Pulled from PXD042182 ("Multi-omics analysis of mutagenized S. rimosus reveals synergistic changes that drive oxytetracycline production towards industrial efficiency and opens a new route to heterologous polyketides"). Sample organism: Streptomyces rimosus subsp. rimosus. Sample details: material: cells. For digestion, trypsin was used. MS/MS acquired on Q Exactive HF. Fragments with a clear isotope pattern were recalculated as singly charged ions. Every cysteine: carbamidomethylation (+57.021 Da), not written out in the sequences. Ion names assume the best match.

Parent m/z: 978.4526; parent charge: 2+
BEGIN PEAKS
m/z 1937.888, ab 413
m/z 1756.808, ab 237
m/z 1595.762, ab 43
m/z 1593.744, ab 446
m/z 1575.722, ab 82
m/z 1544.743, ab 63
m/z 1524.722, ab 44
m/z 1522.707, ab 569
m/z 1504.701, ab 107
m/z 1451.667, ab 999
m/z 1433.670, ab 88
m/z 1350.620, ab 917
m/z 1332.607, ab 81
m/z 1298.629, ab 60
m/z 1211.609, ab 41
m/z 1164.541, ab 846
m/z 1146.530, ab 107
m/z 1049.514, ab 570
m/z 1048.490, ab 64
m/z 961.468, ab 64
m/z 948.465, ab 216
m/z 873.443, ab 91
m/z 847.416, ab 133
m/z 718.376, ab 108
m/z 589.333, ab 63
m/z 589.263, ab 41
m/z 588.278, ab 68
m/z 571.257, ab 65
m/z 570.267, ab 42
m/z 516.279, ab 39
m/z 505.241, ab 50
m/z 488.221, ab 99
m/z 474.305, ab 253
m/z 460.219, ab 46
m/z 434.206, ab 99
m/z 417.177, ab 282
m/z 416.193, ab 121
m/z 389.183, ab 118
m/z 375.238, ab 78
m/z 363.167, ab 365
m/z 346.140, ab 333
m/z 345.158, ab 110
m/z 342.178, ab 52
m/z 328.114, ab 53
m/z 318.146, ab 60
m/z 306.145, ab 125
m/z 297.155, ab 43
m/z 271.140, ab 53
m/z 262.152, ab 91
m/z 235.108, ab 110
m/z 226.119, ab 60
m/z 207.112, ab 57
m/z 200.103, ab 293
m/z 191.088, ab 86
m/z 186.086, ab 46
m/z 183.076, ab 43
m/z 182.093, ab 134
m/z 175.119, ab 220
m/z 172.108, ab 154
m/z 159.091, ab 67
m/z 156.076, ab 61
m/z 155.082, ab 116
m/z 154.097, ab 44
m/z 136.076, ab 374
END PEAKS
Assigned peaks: 136.076 is imm Y | 159.091 is imm W | 172.108 is a2 | 175.119 is y1 | 182.093 is b2-H2O | 183.076 is b2-NH3 | 200.103 is b2 | 207.112 is internal AY-CO | 235.108 is internal AY | 262.152 is y2 | 306.145 is internal AYA | 345.158 is b3-H2O | 346.140 is b3-NH3 | 363.167 is b3 | 375.238 is y3 | 416.193 is b4-H2O | 417.177 is b4-NH3 | 434.206 is b4 | 474.305 is y4 | 505.241 is b5 | 588.278 is b6-H2O | 589.263 is b6-NH3 | 589.333 is y5 | 718.376 is y6 | 847.416 is y7 | 948.465 is y8 | 1049.514 is y9 | 1146.530 is y10-H2O | 1164.541 is y10 | 1332.607 is y11-H2O | 1350.620 is y11 | 1433.670 is y12-H2O | 1451.667 is y12 | 1504.701 is y13-H2O | 1522.707 is y13 | 1575.722 is y14-H2O | 1593.744 is y14 | 1756.808 is y15
Sequence: QAYAATWDTTEEDVLSR
Posterior probability: 0.99
PTMs: none; Chemical formula: C84H126N22O32; Intensity explained: 82%; Bonds covered: 15 of 16; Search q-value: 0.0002; Observed mass: 1954.891 Da; Residues the ladder does not order: Q1-A2